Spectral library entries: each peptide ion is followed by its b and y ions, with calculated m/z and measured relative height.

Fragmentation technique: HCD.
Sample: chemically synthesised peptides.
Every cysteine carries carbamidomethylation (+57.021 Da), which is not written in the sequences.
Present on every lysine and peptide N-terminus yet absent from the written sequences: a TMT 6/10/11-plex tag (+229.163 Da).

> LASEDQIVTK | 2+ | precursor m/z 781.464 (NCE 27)
343.254;58 <b1>
376.276;44 <y1>
414.291;47 <b2>
477.323;63 <y2>
501.323;14 <b3>
576.392;47 <y3>
630.366;25 <b4>
689.476;16 <y4>
745.393;100 <b5>
817.534;83 <y5>
873.452;26 <b6>
932.561;17 <y6>
986.536;38 <b7>
1061.604;9 <y7>
1085.604;34 <b8>
1148.636;32 <y8>
1186.652;11 <b9>
1219.673;33 <y9>

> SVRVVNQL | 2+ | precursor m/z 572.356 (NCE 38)
132.102;29 <y1>
260.160;15 <y2>
317.202;26 <b1>
336.224;13 <b4^2+>
374.203;13 <y3>
385.758;13 <b5^2+>
416.271;27 <b2>
442.779;50 <b6^2+>
506.809;100 <b7^2+>
770.509;11 <b5>
827.510;18 <y7>
884.552;32 <b6>

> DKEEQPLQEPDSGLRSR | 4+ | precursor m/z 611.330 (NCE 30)
175.119;11 <y1>
262.151;2 <y2>
338.198;100 <y6^2+>
345.197;10 <b1>
351.731;1 <b2^2+>
416.252;6 <b3^2+>
444.238;46 <y8^2+>
480.774;9 <b4^2+>
508.760;2 <y9^2+>
544.803;52 <b5^2+>
572.789;4 <y10^2+>
593.329;5 <b6^2+>
649.871;18 <b7^2+>
675.390;2 <y6>
677.857;15 <y12^2+>
700.041;5 <y16^3+>
713.901;17 <b8^2+>
741.887;2 <y13^2+>
756.734;6 <b16^3+>
778.422;29 <b9^2+>
806.408;5 <y14^2+>
884.462;28 <b11^2+>
887.469;6 <y8>
1088.599;4 <b5>

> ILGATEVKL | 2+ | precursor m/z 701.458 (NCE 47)
343.254;100 <b1>
456.338;29 <b2>
489.360;30 <y2>
513.360;33 <b3>
584.397;23 <b4>
588.428;15 <y3>
685.445;14 <b5>
717.471;5 <y4>
814.487;21 <b6>
818.518;5 <y5>
889.556;1 <y6>
913.556;4 <b7>
946.577;7 <y7>
1059.661;4 <y8>

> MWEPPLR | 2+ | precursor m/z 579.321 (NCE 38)
175.119;56 <y1>
288.203;2 <y2>
361.211;35 <b1>
385.256;4 <y3>
482.309;100 <y4>
547.290;20 <b2>
611.351;3 <y5>
676.333;57 <b3>
773.385;6 <b4>
797.430;8 <y6>
983.522;3 <b6>

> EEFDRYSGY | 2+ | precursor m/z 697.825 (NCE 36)
182.081;41 <y1>
239.103;26 <y2>
326.135;12 <y3>
359.213;29 <b1>
453.730;44 <b5^2+>
488.255;53 <b2>
535.261;6 <b6^2+>
578.777;9 <b7^2+>
607.288;15 <b8^2+>
635.324;41 <b3>
645.299;91 <y5>
750.351;100 <b4>
760.326;9 <y6>
907.394;29 <y7>
1036.437;35 <y8>

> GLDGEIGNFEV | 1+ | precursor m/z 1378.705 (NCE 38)
287.192;30 <b1>
400.276;18 <b2>
515.303;96 <b3>
572.324;28 <b4>
701.367;100 <b5>
814.451;17 <b6>
871.472;16 <b7>
985.515;19 <b8>
1132.584;4 <b9>
1261.626;4 <b10>